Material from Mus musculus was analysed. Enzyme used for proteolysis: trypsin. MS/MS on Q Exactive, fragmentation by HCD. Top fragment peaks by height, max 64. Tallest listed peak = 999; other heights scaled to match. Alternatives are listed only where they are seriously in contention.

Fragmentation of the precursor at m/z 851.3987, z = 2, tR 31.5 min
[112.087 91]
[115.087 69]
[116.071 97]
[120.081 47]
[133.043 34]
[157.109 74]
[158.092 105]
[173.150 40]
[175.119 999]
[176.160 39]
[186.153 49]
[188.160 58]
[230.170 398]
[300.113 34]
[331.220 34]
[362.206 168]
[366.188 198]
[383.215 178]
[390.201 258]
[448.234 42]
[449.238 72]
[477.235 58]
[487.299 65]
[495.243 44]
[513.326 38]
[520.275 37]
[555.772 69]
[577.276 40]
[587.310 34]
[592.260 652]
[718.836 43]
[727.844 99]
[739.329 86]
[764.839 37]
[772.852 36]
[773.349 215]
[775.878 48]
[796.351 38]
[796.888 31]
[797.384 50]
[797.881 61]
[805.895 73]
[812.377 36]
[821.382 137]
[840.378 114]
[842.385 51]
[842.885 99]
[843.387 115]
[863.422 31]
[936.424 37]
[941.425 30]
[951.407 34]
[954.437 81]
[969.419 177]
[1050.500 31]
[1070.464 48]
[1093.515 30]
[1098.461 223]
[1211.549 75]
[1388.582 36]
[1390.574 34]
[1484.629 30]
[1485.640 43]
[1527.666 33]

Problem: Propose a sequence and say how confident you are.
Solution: (tmt)-C(cam)SDFTEEIC(cam)RR
Conf.: near certain

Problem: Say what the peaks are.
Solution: y1+ (175.119), b3+ (592.260), whole tag (230.170), b1+ (390.201), b7+ (1098.461), b6+ (969.419), a1+ (362.206), precursor-NH3++ isotope (843.387), b5+ (840.378), y1-NH3+ (158.092), precursor-NH3++ (842.885), Imm-R-NH3 (112.087), b4+ (739.329), b8+ (1211.549), y1-H2O+ (157.109), a2+ (449.238), y8++ (555.772), b2+ (477.235), precursor-H2O++ (842.385), a7+ (1070.464), Imm-F (120.081), a5+ (812.377), Imm-C(cam) (133.043), b6-H2O+ (951.407), y2+ (331.220), y4-NH3+ (587.310), b10+ (1527.666), a6+ (941.425), y8-NH3+ (1093.515)

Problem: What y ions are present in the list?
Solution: y1, y2 and y8.

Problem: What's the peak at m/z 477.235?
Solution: The peak at m/z 477.235 comes from b2+, that is, the first 2 residues (CS), charge 1+.